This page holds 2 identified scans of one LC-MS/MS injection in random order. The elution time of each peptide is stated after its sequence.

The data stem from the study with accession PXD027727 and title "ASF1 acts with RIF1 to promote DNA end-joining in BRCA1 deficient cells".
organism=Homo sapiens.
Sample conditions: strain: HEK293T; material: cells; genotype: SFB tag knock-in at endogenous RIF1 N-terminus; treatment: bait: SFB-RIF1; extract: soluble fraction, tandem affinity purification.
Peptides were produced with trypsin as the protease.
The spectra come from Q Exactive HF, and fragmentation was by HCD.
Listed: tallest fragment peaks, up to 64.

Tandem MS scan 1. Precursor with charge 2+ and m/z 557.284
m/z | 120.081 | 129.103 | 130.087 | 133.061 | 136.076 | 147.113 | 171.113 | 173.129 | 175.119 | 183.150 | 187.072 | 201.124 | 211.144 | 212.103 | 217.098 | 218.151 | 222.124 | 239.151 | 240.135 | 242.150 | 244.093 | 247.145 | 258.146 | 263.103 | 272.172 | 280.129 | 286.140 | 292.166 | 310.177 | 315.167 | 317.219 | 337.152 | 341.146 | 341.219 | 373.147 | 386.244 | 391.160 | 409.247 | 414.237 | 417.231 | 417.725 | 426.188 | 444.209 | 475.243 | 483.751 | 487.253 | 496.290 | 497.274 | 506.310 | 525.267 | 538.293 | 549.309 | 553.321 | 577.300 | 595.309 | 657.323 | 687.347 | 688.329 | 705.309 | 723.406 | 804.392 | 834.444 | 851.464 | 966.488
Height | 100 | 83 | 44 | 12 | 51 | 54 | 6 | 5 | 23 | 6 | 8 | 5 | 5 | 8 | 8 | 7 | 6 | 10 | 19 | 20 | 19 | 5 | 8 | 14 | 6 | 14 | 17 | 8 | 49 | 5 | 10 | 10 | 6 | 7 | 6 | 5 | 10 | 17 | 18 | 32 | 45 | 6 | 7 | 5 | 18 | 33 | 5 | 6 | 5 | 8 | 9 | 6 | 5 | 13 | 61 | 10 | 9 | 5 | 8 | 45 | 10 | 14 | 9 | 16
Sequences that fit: {"FN[+0.9840]QKGEVYK": "confident, 99%"}
Peak identities:
120.081 imm F
129.103 y1-H2O+
595.309 y5+
147.113 y1+
136.076 imm Y
310.177 y2+
417.725 y7-NH3++
723.406 y6+
130.087 y1-NH3+
417.231 y7-H2O++
244.093 int. N[+0.9840]Q
414.237 int. KGEV
483.751 y8++
409.247 y3+
286.140 int. GEV
966.488 y8+
834.444 y7-NH3+
280.129 b5-NH3++
263.103 b2+
577.300 y5-H2O+
391.160 b3+
804.392 b7+
851.464 y7+
538.293 y4+
187.072 int. GE
292.166 y2-H2O+
373.147 b3-H2O+
315.167 int. KGE
475.243 y8-NH3++
Retention time: 23.4 min

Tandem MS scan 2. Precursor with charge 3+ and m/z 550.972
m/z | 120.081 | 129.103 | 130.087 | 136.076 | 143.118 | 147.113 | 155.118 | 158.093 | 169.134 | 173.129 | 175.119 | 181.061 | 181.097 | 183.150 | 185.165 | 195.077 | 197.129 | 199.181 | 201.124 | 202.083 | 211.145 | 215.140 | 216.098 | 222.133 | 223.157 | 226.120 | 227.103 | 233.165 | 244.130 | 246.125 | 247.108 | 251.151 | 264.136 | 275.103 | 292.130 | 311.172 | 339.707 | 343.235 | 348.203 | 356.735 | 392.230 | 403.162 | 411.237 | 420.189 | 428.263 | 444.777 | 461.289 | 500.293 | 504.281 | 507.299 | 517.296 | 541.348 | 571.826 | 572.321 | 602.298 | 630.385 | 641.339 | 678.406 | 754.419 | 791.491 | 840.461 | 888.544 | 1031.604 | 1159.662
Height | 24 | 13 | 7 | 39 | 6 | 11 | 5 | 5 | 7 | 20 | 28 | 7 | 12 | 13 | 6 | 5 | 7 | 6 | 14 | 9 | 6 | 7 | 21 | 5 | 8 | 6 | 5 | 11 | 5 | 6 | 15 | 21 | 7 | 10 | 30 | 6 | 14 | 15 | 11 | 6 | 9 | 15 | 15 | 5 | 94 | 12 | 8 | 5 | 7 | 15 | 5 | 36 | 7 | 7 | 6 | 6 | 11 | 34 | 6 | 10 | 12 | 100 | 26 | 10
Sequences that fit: {"LSQYQE[+14.0157]PLHLPGVR": "probable, 90%"}
Peak identities:
888.544 y8+
428.263 y4+
136.076 imm Y
541.348 y5+
678.406 y6+
292.130 int. QY
175.119 y1+
1031.604 y9+
251.151 int. LH
216.098 int. SQ
173.129 a2+
507.299 y9-H2O++
411.237 y4-NH3+
339.707 y6++
201.124 b2+
183.150 int. PL-CO
444.777 y8++
348.203 int. PLH
791.491 y7+
1159.662 y10+
223.157 int. LH-CO
461.289 int. PLHL
571.826 y10-NH3++
264.136 int. QY-CO
602.298 b5-H2O+
311.172 b3-H2O+
211.145 int. PL
420.189 int. QYQ
158.093 y1-NH3+
Retention time: 60.9 min